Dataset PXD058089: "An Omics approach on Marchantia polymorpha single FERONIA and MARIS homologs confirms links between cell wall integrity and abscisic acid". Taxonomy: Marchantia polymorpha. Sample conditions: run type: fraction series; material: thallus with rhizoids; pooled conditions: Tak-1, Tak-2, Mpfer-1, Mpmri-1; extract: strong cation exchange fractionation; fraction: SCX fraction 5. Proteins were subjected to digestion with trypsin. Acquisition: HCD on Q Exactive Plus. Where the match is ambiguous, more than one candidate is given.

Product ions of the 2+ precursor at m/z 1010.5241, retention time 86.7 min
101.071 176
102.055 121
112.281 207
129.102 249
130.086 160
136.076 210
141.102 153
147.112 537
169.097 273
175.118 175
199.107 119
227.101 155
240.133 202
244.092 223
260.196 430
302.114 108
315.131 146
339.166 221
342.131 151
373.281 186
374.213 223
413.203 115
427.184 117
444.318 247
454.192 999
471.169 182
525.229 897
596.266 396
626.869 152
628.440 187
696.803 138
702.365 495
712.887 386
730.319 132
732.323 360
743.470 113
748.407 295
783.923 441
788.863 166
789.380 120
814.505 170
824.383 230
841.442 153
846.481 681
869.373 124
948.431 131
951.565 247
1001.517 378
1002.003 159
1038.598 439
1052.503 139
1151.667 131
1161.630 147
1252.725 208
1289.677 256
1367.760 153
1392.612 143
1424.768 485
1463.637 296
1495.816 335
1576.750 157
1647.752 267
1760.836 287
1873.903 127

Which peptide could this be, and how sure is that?
1. [-17.0265]-QVQDAAGDTLSHADALALIK (99%)

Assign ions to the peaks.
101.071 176 immonium Q
102.055 121 ?
112.281 207 ?
129.102 249 y1-H2O
130.086 160 y1-NH3
136.076 210 ?
141.102 153 ?
147.112 537 y1
169.097 273 ?
175.118 175 ?
199.107 119 ?
227.101 155 ?
240.133 202 ?
244.092 223 internal QD
260.196 430 y2
302.114 108 ?
315.131 146 internal QDA
339.166 221 b3
342.131 151 ?
373.281 186 y3
374.213 223 ?
413.203 115 ?
427.184 117 ?
444.318 247 y4
454.192 999 b4
471.169 182 ?
525.229 897 b5
596.266 396 b6
626.869 152 y12(2+)
628.440 187 y6
696.803 138 b14(2+)
702.365 495 ?
712.887 386 y14(2+)
730.319 132 ?
732.323 360 b15(2+)
743.470 113 y7
748.407 295 y15(2+)
783.923 441 y16(2+)
788.863 166 b16(2+)
789.380 120 ?
814.505 170 y8
824.383 230 b17(2+)
841.442 153 y17(2+)
846.481 681 ?
869.373 124 b9
948.431 131 ?
951.565 247 y9
1001.517 378 precursor-H2O(2+)
1002.003 159 precursor-NH3(2+)
1038.598 439 y10
1052.503 139 ?
1151.667 131 y11
1161.630 147 ?
1252.725 208 y12
1289.677 256 ?
1367.760 153 y13
1392.612 143 b14
1424.768 485 y14
1463.637 296 b15
1495.816 335 y15
1576.750 157 b16
1647.752 267 b17
1760.836 287 b18
1873.903 127 b19

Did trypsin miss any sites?
The peptide contains none.